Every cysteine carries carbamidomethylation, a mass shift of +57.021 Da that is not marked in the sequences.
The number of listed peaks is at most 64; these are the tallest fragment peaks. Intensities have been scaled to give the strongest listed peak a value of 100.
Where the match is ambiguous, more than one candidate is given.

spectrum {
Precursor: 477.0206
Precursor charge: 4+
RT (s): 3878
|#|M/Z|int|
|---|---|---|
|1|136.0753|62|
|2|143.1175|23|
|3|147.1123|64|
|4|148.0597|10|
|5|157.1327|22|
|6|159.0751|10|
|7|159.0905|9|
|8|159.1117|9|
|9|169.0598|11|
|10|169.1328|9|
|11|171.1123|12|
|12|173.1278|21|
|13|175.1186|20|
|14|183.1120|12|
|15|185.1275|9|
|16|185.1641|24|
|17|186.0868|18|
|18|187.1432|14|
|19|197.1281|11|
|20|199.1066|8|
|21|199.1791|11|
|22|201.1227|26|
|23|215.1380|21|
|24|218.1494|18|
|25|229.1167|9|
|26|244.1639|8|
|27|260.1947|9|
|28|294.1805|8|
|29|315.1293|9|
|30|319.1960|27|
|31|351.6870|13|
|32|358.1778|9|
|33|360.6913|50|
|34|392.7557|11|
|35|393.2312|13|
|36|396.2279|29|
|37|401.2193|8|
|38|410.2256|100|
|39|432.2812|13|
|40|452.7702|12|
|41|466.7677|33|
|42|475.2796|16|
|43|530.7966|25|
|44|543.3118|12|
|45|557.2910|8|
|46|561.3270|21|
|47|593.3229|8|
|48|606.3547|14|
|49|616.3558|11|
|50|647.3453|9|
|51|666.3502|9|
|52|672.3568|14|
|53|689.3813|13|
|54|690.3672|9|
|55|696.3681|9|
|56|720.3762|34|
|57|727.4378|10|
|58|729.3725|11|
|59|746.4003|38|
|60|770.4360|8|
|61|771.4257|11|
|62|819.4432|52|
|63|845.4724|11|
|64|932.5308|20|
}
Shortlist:
  VRHPTEVLQVGQEITAK (prob. 99%)
Share of listed intensity explained: 61%
Bonds covered: 12 of 16
Precursor neutral mass: 1904.053 Da
Residues whose order the peaks leave open: V1-H3, P4-E6
Labelled peaks: 147.1123 (y1) | 171.1123 (int PT-CO) | 186.0868 (int GQ) | 187.1432 (int IT-CO) | 197.1281 (int IT-H2O) | 199.1066 (int PT) | 201.1227 (y2-NH3) | 215.1380 (int IT) | 218.1494 (y2) | 229.1167 (int EV) | 315.1293 (int GQE) | 319.1960 (y3) | 351.6870 (b6-H2O²⁺) | 360.6913 (b6²⁺) | 393.2312 (b3) | 401.2193 (b7-H2O²⁺) | 410.2256 (b7²⁺) | 432.2812 (y4) | 466.7677 (b8²⁺) | 530.7966 (b9²⁺) | 543.3118 (y5-H2O) | 561.3270 (y5) | 672.3568 (y6-NH3) | 689.3813 (y6) | 720.3762 (b6) | 729.3725 (y7-NH3) | 746.4003 (y7) | 819.4432 (b7) | 845.4724 (y8) | 932.5308 (b8)

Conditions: Proteins were proteolysed with trypsin. Acquired on Q Exactive Plus with HCD.